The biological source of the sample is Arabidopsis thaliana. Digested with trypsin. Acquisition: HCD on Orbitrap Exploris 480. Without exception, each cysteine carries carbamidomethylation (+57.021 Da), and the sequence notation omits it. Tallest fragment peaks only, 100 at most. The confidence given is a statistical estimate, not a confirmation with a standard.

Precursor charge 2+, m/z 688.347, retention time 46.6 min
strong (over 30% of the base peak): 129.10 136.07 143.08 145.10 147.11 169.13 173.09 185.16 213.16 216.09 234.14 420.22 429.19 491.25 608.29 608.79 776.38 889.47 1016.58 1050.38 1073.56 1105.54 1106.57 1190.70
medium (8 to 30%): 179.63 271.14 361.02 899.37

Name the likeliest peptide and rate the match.
AAQSEIDAVAWSK, firm

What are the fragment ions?
y1 (147.11), y2 (234.14), y3 (420.22), y4 (491.25), y7 (776.38), y8 (889.47), y10 (1105.54), b2 (143.08), b3 (271.14), y1-H2O (129.10), y11-H2O²⁺ (608.29), y11-NH3²⁺ (608.79), QS internal (216.09)